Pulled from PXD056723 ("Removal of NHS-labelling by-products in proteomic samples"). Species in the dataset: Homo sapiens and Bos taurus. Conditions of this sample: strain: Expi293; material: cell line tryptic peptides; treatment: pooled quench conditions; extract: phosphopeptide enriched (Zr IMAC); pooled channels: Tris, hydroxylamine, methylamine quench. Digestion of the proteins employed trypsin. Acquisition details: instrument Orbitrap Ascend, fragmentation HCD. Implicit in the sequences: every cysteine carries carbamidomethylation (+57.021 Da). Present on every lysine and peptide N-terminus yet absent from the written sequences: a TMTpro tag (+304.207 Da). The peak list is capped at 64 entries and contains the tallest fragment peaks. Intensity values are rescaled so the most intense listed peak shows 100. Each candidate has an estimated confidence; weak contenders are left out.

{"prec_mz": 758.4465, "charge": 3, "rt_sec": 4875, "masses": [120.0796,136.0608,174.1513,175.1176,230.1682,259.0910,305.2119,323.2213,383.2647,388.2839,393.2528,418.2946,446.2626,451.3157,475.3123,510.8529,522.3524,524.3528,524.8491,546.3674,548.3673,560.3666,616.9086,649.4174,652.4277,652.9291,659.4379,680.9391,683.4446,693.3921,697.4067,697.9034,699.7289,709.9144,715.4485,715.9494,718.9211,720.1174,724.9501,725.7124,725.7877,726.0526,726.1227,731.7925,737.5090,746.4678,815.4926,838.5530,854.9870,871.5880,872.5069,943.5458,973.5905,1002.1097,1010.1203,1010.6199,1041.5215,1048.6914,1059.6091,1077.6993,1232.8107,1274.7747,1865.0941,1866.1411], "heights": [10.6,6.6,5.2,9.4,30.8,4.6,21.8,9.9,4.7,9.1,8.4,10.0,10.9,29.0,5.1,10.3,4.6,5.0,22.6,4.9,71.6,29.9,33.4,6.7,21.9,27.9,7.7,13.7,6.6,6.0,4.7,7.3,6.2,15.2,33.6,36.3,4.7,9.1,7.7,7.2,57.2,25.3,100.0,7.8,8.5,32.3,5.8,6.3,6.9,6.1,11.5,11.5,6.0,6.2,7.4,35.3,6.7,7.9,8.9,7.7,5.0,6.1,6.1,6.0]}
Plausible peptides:
  KTPLALAGS(ph)PTPK - 99%
PTMs: phosphorylation on S9
Explained intensity: 62%
Organism: Homo sapiens
Observed mass: 2272.318 Da
Peak labels: cleaved tag (305.2119), y1 (451.3157), b4(2+) (524.8491), y2 (548.3673), b5(2+) (560.3666), b6(2+) (616.9086), y3 (649.4174), b7(2+) (652.4277), b7(2+)+i (652.9291), b8(2+) (680.9391), b9-H3PO4(2+) (715.4485), b9-H3PO4(2+)+i (715.9494), p-H3PO4(3+) (725.7877), p-H3PO4(3+)+i (726.1227), b1 (737.5090), y4 (746.4678), y5-H3PO4 (815.4926), b2 (838.5530), y6-H3PO4 (872.5069), y7-H3PO4 (943.5458), y7 (1041.5215), b4 (1048.6914), b6 (1232.8107)